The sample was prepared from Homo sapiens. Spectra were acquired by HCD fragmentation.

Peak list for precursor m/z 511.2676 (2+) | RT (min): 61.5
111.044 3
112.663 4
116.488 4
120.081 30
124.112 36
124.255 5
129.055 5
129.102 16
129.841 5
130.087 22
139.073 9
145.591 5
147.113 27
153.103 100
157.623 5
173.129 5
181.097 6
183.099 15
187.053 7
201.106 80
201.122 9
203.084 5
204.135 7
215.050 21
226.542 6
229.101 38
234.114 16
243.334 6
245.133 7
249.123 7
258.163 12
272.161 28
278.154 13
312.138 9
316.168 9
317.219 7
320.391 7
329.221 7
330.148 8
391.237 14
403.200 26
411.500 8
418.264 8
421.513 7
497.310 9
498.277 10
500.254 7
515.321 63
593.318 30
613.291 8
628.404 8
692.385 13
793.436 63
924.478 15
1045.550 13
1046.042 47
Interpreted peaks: y1 +K 147.11, y2 +M 278.15, y3 +L 391.24, y5 +AM 593.32, y6 +V 692.39, y7 +T 793.44, y8 +M 924.48, b2 +PM 229.10, b3 +T 330.15, b5 +VA 500.25, y1-H2O 129.10, y1-NH3 130.09, b3-H2O 312.14, b6-H2O 613.29, a2 201.11, internal TVA 272.16, internal AML 316.17, internal MTVA 403.20
Candidate: PMTVAMLMK (0.99)
PTMs: none
Molecular formula: C44H80N10O11S3
Precursor mass error: +3.6 ppm
Matched intensity: 44%
Cleavages seen: 8 of 8
Source protein: Bifunctional methylenetetrahydrofolate dehydrogenase/cyclohydrolase, mitochondrial (MTHFD2, P13995)
Protein positions: 314-322
Species: Homo sapiens